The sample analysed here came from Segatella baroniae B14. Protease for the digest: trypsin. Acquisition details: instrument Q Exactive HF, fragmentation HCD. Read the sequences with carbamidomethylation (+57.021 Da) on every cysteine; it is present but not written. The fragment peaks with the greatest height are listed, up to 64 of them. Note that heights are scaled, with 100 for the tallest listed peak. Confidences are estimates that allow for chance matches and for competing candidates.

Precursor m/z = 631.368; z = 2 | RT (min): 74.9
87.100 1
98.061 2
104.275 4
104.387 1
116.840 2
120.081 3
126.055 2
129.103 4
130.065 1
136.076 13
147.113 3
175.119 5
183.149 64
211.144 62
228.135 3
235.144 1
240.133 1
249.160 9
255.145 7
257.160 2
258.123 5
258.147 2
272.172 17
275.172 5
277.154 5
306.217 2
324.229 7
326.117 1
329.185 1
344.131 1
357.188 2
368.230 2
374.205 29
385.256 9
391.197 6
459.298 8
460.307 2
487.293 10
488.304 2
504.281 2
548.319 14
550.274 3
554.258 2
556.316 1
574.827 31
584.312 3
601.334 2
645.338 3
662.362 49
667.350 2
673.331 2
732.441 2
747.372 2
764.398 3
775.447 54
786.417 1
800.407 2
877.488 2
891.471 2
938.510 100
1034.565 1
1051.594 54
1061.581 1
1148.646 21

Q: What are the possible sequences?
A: IPLYINYLPR (almost certain)

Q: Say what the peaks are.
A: 938.51 is y7, 183.15 is a2, 211.14 is b2, 775.45 is y6, 1051.59 is y8, 662.36 is y5, 574.83 is y9^2, 374.21 is int. PLY, 1148.65 is y9, 272.17 is y2, 548.32 is y4, 136.08 is Y immonium, 487.29 is b4, 249.16 is int. LY-28, 385.26 is y3, 459.30 is a4, 255.15 is y2-17, 324.23 is b3, 391.20 is int. YIN, 277.15 is int. LY, 175.12 is y1, 228.14 is int. IN, 645.34 is y5-17, 764.40 is int. PLYINY, 601.33 is int. PLYIN, 504.28 is int. LYIN, 554.26 is int. YINY, 306.22 is b3-18, 368.23 is y3-17, 877.49 is b7, 1034.57 is y8-17

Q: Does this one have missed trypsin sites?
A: None were missed.